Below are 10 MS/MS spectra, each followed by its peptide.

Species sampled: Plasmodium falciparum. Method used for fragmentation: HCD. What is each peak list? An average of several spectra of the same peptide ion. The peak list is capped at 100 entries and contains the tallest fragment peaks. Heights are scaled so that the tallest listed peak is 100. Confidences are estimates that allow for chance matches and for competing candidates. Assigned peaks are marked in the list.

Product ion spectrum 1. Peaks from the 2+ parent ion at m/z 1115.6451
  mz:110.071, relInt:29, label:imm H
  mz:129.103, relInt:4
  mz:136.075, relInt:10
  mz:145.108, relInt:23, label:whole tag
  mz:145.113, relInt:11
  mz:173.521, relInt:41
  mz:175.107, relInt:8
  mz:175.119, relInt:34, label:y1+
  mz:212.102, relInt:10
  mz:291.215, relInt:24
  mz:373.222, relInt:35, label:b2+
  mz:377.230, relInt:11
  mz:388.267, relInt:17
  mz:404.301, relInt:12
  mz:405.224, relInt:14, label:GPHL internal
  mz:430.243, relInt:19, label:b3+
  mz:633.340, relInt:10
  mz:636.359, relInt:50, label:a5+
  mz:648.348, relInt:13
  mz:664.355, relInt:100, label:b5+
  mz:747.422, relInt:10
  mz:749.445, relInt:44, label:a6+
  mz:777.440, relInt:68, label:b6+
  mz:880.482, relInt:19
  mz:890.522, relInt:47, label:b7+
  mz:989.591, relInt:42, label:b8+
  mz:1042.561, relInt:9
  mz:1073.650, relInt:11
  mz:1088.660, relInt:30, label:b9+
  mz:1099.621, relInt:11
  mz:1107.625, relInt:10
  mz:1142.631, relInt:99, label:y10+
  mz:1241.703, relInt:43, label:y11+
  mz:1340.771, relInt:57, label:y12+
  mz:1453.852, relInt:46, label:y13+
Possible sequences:
* [+144.1021]-IDGPHLIVVPLSTVGNWLR, very likely, 90%
Stretches of unproven order: I1-D2, P4-H5, P10-L18

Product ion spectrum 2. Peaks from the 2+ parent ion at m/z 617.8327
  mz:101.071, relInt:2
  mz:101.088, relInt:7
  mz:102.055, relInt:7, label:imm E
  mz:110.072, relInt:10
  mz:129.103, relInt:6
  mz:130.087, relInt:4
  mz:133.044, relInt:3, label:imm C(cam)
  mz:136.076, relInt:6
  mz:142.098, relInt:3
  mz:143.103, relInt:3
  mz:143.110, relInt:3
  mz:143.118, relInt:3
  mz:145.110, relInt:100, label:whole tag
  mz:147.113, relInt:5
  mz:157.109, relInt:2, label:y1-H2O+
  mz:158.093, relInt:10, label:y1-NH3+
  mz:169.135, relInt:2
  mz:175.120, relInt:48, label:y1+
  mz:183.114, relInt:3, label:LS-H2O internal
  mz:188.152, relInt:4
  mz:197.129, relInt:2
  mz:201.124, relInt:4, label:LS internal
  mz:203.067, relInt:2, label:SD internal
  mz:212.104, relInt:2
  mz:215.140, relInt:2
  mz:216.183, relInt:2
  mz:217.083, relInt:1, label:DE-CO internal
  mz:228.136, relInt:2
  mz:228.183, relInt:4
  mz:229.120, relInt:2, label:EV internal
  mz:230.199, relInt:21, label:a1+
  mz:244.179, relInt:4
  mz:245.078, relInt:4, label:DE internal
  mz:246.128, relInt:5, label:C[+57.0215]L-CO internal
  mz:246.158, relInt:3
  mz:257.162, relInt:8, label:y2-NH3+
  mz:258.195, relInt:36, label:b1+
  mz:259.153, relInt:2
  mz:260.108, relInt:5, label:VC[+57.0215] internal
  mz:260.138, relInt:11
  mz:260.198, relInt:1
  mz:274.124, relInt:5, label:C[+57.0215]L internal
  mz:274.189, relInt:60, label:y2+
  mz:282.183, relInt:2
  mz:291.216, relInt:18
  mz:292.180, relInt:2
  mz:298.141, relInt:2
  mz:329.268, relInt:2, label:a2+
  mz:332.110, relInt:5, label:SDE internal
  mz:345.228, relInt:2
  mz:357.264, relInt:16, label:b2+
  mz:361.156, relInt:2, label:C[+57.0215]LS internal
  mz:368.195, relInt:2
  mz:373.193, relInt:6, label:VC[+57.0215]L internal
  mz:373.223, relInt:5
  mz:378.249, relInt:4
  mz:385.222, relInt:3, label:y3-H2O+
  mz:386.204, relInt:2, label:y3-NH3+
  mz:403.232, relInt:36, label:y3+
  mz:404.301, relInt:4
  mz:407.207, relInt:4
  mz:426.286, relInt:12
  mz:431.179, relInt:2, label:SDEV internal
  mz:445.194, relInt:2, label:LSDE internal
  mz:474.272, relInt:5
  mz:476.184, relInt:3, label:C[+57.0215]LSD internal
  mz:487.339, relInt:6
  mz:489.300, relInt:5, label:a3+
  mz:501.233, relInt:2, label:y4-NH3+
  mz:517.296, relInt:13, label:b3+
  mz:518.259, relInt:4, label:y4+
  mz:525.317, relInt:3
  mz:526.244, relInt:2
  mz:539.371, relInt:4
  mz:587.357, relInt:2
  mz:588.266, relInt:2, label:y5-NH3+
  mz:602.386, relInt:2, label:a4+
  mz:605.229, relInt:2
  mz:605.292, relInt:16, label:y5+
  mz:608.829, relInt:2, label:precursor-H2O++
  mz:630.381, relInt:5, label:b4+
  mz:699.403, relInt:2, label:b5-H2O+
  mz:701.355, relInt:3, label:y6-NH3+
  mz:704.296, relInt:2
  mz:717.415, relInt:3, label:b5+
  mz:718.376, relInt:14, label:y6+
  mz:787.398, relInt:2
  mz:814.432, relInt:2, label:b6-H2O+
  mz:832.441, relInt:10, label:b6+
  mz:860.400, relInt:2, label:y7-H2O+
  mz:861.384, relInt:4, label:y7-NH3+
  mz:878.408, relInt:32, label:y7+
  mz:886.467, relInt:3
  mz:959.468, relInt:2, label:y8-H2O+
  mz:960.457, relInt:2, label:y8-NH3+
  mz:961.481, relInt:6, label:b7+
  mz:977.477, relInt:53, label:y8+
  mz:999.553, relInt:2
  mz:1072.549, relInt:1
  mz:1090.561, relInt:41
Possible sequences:
* [+144.1021]-IVC[+57.0215]LSDEVR, near certain, 99%
Stretches of unproven order: none

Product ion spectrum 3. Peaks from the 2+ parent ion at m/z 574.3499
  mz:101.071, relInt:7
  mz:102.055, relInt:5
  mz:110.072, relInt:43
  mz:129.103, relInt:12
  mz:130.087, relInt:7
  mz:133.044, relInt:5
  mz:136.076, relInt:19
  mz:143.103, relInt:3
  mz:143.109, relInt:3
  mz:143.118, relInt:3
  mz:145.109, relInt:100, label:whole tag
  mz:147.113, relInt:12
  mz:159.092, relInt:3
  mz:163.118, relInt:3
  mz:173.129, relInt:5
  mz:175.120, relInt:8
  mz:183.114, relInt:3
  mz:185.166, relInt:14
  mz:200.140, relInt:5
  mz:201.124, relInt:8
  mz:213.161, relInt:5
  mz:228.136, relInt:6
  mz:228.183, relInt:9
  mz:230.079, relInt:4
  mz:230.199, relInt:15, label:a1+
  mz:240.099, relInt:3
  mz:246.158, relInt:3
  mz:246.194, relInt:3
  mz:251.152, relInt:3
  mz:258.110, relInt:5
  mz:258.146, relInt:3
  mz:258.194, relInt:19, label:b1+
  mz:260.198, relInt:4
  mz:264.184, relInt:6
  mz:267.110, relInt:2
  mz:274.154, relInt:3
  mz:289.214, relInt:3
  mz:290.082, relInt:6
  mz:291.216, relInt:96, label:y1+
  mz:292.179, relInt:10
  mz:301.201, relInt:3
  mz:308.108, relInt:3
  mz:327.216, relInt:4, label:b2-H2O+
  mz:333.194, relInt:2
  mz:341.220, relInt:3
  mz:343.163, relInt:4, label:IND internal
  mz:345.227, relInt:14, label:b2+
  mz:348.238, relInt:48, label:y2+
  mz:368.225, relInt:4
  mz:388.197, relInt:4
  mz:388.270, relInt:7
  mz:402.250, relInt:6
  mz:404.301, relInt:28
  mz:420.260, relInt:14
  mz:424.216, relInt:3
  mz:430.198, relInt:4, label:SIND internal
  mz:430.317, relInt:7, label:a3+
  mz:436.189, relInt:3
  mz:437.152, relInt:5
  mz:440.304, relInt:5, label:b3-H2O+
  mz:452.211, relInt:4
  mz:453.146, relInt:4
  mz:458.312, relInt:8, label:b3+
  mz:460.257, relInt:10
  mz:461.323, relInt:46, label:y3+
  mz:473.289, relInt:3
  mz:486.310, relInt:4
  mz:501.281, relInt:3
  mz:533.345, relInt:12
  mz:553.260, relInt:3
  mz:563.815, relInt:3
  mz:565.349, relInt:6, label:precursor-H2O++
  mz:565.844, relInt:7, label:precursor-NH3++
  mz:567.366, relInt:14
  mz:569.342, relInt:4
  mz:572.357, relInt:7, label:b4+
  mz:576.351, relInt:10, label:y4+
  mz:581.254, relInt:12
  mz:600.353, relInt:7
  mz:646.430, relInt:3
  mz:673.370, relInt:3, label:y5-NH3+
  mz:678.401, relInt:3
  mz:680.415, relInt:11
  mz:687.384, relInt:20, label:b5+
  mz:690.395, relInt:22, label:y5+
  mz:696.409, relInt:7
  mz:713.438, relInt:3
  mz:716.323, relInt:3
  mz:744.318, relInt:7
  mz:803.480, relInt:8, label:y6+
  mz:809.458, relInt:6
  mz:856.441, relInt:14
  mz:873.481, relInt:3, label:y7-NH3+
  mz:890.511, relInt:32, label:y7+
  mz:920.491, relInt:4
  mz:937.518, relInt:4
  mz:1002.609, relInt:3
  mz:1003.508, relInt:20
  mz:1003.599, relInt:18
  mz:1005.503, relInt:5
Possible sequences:
* [+144.1021]-ISINDIGK[+144.1021], near certain, 99%
Stretches of unproven order: none

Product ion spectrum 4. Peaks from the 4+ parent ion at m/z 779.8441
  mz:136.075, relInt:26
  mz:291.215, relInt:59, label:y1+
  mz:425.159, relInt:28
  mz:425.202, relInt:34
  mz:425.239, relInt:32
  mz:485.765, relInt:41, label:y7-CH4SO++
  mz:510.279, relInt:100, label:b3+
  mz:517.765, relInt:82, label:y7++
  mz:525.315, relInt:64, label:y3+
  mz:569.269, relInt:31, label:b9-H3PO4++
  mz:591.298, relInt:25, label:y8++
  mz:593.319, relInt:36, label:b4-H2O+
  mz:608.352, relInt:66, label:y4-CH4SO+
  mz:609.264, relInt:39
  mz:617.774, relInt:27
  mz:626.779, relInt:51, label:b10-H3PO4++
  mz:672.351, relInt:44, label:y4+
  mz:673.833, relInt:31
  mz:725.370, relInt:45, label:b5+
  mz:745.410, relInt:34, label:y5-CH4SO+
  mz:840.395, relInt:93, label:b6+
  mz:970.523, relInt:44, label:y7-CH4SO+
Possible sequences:
* [+144.1021]-HIDTNDLS[+79.9663]DDENLDNFPQHM[+15.9949]FSK[+144.1021], very likely, 90%
Stretches of unproven order: H1-D3, T4-N5, L7-N15, P17-H19, F21-S22

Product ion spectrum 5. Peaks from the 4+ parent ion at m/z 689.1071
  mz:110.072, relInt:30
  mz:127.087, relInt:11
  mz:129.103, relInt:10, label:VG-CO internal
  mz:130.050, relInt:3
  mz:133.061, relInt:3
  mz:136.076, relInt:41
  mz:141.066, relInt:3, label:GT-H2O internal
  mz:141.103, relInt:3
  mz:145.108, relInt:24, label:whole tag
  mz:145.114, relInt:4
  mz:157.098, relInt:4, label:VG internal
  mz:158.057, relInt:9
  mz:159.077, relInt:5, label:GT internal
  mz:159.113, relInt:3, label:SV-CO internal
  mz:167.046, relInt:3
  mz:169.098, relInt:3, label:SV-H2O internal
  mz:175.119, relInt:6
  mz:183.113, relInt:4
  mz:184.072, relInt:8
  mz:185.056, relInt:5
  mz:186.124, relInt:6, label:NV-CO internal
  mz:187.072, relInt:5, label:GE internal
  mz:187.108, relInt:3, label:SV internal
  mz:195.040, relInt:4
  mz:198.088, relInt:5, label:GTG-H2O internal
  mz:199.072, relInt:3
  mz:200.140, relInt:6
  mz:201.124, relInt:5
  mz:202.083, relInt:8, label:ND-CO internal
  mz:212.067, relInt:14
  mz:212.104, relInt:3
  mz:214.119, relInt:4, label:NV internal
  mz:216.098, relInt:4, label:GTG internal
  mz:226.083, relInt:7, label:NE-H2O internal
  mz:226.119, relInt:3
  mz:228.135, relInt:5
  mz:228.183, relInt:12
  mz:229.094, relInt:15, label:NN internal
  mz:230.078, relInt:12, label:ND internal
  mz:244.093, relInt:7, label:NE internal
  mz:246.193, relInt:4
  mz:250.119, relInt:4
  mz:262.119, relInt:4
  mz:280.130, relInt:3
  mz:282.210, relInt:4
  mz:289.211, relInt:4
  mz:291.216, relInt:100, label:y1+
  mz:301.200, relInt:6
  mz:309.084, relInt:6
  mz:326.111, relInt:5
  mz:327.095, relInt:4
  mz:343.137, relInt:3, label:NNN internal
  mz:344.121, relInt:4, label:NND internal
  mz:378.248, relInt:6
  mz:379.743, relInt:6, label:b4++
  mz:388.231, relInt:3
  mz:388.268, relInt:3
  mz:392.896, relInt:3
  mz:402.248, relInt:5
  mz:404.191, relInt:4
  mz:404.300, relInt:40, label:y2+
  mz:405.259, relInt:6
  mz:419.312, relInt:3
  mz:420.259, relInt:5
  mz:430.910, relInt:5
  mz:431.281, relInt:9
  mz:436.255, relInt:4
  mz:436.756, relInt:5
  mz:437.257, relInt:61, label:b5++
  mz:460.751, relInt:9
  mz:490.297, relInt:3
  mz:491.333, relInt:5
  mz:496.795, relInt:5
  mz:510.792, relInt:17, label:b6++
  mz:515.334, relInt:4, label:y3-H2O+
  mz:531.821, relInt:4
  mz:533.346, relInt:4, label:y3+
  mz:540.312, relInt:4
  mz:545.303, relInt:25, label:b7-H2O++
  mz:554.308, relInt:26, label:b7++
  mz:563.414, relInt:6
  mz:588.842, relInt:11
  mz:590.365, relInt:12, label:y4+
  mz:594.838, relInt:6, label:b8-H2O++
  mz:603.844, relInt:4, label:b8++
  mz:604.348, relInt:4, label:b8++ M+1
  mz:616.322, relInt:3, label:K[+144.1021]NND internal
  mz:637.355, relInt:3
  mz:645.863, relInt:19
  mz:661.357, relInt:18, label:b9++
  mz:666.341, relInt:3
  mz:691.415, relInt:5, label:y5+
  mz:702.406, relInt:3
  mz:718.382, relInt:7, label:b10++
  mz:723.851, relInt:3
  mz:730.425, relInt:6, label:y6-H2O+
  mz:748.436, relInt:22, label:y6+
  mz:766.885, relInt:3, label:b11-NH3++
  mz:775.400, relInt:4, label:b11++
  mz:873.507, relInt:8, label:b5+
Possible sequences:
* [+144.1021]-IK[+144.1021]NNDFSVDNNNENVGTGEIK[+144.1021], near certain, 99%
Stretches of unproven order: I1-N4, N12-V15

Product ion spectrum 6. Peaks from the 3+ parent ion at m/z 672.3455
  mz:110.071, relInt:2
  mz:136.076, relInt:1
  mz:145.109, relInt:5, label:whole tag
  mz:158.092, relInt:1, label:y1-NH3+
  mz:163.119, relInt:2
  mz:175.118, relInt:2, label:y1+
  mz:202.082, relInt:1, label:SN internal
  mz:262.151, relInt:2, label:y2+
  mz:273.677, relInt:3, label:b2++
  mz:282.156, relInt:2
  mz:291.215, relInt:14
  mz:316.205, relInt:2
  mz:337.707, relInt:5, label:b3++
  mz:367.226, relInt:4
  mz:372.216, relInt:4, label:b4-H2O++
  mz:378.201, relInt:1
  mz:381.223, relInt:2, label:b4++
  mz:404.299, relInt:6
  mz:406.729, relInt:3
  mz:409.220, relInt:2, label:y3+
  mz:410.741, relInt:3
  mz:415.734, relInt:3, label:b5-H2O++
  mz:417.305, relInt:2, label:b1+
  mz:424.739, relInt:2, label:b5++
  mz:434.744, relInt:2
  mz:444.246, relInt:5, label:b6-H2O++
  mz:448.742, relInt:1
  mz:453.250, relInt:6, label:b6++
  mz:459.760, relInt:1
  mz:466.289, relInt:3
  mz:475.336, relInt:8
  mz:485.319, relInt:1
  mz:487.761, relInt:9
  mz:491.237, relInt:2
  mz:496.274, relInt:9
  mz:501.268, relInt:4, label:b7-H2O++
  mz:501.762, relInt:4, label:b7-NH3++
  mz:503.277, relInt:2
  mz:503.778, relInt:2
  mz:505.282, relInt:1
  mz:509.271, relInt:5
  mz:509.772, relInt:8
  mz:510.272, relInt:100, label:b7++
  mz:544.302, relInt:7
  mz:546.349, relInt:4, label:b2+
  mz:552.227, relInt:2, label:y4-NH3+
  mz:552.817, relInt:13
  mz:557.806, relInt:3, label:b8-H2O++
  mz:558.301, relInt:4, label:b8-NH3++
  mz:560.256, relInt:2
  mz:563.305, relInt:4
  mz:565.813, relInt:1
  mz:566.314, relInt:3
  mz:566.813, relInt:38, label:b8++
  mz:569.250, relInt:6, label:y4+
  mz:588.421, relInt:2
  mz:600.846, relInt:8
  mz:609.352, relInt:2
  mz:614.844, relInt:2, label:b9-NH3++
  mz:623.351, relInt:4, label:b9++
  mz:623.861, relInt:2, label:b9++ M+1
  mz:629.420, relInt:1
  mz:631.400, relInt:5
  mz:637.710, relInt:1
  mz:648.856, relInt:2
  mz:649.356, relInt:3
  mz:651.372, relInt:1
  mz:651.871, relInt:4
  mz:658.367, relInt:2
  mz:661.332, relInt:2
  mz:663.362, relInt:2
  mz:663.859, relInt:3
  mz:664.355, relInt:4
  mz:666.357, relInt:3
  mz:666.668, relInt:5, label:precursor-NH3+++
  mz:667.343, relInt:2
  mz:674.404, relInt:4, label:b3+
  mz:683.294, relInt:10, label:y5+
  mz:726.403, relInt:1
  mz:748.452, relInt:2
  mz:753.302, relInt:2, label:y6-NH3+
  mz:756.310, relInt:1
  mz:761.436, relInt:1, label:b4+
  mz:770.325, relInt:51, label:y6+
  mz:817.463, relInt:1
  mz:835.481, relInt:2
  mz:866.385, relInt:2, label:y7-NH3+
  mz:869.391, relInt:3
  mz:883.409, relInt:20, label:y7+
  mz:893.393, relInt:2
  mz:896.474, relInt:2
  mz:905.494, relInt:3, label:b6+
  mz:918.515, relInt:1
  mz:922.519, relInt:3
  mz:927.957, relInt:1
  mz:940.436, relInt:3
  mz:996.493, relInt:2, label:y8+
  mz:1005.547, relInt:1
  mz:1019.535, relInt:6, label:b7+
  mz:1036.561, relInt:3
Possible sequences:
* [+144.1021]-K[+144.1021]EQSSGNLISNC[+57.0215]FSR, near certain, 99%
Stretches of unproven order: none

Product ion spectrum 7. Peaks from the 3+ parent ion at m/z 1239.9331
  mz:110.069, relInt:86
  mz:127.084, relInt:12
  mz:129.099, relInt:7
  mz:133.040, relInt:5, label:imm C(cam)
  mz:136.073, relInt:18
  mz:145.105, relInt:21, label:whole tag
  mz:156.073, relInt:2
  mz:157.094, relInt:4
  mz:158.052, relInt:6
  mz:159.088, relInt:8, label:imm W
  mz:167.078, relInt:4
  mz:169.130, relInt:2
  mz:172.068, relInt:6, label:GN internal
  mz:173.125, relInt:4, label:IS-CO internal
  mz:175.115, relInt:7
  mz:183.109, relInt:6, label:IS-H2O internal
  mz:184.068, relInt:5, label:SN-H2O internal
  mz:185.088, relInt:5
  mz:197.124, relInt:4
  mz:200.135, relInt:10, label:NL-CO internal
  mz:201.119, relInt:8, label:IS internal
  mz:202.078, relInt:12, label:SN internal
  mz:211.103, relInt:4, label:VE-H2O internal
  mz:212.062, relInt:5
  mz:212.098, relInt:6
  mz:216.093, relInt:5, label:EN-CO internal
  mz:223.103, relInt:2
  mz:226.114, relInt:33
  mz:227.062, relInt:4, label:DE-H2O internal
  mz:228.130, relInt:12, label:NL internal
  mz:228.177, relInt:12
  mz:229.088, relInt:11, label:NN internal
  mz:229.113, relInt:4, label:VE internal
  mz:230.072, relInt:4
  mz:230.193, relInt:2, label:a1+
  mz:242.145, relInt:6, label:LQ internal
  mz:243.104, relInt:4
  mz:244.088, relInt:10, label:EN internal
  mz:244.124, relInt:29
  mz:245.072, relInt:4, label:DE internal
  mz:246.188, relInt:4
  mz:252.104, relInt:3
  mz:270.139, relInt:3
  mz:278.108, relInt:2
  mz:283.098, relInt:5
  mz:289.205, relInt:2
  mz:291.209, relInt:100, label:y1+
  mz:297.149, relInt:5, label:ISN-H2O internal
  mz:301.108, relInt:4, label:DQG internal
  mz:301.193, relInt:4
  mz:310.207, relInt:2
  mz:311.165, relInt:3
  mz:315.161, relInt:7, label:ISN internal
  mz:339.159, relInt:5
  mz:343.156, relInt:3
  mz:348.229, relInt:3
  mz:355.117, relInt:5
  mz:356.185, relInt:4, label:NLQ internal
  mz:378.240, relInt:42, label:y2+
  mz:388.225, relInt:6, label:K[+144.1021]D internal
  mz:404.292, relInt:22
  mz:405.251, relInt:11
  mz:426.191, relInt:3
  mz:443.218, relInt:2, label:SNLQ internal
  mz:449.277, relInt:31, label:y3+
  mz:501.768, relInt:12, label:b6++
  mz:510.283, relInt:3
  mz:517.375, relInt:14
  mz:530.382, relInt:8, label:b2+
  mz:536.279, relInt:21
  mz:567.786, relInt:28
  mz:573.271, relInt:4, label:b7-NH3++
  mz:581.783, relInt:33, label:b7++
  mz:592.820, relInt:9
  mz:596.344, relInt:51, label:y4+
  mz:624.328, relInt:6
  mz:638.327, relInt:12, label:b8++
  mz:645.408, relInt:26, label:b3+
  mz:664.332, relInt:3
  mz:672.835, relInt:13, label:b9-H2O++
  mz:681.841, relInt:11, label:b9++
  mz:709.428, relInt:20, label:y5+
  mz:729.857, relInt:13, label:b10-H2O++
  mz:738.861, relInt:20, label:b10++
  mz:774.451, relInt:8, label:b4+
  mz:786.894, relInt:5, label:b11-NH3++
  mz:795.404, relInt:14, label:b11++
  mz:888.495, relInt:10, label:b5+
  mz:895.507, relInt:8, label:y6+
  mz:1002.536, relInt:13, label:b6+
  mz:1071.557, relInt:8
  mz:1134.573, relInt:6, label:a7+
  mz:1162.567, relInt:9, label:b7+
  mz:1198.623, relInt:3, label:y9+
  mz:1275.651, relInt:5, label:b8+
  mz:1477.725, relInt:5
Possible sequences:
* [+144.1021]-LK[+144.1021]DENNC[+57.0215]ISNLQVEDQGNC[+57.0215]DTSWIFASK[+144.1021], near certain, 99%
Source protein: Serine-repeat antigen protein 5 (SERA5, Q9TY95)
Taxon: Plasmodium falciparum
Stretches of unproven order: L1-K2, Q12-C19, D20-S22

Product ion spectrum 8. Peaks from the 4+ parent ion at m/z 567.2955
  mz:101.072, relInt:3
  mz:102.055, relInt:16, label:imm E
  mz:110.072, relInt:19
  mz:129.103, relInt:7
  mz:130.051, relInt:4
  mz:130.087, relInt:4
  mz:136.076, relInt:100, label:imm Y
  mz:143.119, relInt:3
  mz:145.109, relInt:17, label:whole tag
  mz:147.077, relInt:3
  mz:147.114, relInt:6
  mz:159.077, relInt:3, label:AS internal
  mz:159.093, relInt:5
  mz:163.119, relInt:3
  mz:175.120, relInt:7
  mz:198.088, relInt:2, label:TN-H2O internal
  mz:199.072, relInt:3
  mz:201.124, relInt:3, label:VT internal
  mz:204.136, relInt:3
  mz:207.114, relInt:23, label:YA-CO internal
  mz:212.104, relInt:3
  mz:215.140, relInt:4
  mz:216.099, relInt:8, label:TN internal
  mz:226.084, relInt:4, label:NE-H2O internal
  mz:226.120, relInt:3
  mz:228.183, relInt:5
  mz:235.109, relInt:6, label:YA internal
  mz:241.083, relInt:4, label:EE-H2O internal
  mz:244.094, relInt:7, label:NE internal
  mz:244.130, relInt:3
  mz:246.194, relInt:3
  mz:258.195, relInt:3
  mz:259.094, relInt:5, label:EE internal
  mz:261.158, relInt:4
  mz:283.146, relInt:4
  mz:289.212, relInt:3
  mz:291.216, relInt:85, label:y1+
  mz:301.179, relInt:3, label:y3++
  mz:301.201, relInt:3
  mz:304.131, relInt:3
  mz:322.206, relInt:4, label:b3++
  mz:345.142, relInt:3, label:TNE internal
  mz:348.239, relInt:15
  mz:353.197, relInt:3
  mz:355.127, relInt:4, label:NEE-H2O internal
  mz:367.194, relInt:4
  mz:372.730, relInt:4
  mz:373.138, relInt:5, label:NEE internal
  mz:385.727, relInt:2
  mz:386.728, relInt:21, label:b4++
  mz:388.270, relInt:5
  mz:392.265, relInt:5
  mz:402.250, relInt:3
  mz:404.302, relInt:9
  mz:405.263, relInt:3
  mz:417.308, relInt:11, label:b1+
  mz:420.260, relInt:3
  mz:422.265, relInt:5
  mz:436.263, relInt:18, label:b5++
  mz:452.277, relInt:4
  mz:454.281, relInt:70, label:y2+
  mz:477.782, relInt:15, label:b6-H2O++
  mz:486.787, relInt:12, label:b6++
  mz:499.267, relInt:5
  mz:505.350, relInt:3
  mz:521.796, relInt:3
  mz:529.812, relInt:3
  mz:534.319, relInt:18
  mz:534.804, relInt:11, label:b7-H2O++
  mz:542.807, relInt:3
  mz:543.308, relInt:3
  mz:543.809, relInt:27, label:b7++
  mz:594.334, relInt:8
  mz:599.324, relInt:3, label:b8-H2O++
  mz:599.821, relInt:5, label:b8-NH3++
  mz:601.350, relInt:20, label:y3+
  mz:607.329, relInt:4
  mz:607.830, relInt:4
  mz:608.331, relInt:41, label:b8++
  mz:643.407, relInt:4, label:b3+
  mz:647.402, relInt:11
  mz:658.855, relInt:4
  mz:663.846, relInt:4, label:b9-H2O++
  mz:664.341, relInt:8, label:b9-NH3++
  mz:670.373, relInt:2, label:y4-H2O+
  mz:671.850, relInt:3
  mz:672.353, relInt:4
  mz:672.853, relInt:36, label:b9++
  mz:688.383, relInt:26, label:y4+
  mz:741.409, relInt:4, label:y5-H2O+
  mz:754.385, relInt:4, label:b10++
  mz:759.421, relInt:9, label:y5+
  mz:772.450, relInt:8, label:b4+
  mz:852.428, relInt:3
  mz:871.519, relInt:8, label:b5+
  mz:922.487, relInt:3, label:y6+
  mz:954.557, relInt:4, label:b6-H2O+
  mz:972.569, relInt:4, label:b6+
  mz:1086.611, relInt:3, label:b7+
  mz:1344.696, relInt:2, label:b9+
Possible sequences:
* [+144.1021]-K[+144.1021]PEEVTNEEYASFYK[+144.1021], near certain, 99%
Stretches of unproven order: P2-E3

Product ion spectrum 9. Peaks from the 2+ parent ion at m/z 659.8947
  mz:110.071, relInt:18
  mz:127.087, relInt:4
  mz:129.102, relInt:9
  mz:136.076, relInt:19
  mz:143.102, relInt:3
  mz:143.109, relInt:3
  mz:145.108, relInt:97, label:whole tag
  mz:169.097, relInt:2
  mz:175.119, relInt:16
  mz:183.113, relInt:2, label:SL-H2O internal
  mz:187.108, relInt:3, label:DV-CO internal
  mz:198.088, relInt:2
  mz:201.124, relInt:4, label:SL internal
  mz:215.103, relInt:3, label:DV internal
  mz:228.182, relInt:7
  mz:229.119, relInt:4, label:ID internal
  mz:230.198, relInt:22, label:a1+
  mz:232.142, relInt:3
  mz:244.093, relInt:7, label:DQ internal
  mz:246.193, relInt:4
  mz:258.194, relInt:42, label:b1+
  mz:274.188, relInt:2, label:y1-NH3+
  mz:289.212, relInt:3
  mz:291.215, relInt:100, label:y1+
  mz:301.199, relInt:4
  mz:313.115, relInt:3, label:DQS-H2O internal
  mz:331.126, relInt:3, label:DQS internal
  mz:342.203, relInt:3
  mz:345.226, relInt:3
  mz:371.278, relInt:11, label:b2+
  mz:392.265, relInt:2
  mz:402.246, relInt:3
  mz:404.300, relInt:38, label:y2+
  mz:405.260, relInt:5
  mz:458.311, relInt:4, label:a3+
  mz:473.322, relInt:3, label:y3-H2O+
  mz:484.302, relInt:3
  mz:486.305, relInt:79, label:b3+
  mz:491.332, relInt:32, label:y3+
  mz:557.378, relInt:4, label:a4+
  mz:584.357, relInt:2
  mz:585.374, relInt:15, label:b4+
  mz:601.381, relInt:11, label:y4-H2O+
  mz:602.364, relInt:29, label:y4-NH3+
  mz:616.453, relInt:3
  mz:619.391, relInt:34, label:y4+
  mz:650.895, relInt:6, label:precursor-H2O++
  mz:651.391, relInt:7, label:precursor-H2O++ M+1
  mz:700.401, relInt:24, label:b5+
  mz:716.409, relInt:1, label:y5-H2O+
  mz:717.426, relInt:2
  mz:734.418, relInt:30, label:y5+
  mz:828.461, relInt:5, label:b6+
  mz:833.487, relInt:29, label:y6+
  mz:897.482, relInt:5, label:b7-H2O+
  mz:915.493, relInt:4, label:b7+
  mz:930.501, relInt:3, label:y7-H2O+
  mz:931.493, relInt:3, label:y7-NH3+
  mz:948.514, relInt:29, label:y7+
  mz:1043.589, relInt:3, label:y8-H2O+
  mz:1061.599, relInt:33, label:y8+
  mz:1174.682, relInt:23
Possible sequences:
* [+144.1021]-IIDVDQSLK[+144.1021], near certain, 99%
Stretches of unproven order: none

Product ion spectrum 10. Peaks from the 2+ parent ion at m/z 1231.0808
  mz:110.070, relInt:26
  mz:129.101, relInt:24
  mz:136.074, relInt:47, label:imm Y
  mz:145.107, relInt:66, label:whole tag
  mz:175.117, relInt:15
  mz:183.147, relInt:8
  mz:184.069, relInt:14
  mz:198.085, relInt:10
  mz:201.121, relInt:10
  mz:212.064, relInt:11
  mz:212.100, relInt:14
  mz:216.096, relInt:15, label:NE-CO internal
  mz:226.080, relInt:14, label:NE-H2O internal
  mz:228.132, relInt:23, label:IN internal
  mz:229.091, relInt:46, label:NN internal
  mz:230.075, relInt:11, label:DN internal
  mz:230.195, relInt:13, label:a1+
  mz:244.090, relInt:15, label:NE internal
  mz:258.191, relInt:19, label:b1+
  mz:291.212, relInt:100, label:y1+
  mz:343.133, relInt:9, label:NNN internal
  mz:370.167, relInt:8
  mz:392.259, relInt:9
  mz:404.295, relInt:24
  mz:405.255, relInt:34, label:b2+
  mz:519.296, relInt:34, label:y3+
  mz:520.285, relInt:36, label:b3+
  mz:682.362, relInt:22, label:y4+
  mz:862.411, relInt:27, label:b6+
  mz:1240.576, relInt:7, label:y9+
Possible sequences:
* [+144.1021]-IFDNNNMLDSDINEYNNK[+144.1021], very likely, 90%
Stretches of unproven order: M7-D9, S10-E14